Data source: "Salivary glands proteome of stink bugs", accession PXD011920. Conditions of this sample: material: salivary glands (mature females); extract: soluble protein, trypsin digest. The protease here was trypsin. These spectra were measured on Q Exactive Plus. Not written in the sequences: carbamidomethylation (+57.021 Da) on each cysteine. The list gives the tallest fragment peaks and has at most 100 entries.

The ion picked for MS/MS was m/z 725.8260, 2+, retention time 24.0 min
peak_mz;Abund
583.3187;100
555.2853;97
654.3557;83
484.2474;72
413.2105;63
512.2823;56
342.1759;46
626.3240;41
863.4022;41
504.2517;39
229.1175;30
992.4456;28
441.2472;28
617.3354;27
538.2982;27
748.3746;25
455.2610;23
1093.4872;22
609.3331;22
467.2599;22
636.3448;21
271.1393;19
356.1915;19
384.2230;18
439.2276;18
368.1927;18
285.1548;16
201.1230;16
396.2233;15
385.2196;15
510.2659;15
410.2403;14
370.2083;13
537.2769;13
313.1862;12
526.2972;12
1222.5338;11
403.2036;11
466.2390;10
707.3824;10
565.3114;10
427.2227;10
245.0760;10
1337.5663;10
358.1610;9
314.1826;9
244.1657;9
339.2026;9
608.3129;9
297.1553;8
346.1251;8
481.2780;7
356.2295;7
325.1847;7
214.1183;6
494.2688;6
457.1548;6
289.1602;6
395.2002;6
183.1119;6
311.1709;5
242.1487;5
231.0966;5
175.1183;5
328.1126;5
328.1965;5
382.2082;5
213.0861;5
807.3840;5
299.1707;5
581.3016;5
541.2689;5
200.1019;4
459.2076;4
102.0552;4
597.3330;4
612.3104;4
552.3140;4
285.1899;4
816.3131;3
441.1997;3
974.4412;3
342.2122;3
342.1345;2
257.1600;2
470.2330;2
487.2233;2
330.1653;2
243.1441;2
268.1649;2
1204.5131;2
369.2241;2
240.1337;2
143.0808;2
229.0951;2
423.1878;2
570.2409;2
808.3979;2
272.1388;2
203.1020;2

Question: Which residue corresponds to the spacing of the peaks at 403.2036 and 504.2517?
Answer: Observed difference: 101.0481. Matching residue: threonine (T). Residue mass: 101.0477.

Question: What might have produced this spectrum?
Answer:
* LDETEDMLTNNR (0.99)

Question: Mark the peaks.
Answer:
y1: 175.12
y2: 289.16
y3: 403.20
y4: 504.25
y5: 617.34
y6: 748.37
y7: 863.40
y8: 992.45
y9: 1093.49
y10: 1222.53
y11: 1337.57
b2: 229.12
b3: 358.16
b4: 459.21
y4-NH3: 487.22
y8-H2O: 974.44
y10-H2O: 1204.51
b4-H2O: 441.20
b5-H2O: 570.24
b7-H2O: 816.31
a2: 201.12
a3: 330.17
internal DET-H2O: 328.11
internal DET: 346.13
Imm-E: 102.06